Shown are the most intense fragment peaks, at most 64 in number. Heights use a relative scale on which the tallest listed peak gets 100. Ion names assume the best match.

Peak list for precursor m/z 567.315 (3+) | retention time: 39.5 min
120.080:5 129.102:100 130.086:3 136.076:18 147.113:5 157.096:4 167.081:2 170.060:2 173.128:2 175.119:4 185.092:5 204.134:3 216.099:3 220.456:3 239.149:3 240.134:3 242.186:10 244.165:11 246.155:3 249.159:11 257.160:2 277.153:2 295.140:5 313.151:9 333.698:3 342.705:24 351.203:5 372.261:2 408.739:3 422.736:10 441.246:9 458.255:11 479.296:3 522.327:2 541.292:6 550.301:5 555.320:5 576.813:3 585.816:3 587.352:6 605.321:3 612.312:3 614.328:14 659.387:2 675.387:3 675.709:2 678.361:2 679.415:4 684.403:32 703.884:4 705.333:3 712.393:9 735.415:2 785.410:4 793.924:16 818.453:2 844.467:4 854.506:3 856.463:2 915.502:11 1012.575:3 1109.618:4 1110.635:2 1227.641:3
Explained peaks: y1 147.113 | y2 204.134 | y3 351.203 | y4 479.296 | y6 679.415 | y13 2+ 712.393 | y14 2+ 793.924 | b2 277.153 | y1-H2O 129.102 | y1-NH3 130.086 | y13-NH3 2+ 703.884 | y14-NH3 2+ 785.410 | a2 249.159 | immonium F 120.080 | immonium Y 136.076
Peptide matches:
  IYQRAFGGQSLKFGK [99%]
PTMs: none
Intensity explained: 42%
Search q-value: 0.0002
Protein: Succinate dehydrogenase [ubiquinone] flavoprotein subunit, mitochondrial (SDHA, P31040)
Protein's organism: Homo sapiens
Neutral mass: 1698.923 Da
Stretches of unproven order: Q3-Q9, S10-L11
Another precursor seems to contribute: LKPPTLIHGQAPSAGLPSQKPK (4+), giving b2 242.186 | y2 244.165 | y3 372.261 | y5 587.352 | y6 684.403 | y8 854.506 | y10 1012.575

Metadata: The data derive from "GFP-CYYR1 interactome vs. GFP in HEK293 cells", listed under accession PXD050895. Species: Homo sapiens. Recorded for this sample: strain: HEK293; material: cell lysate; extract: GFP-Trap affinity pull-down. Cleavage enzyme: trypsin. Peptides were fragmented with HCD and the spectra were recorded on Q Exactive HF-X.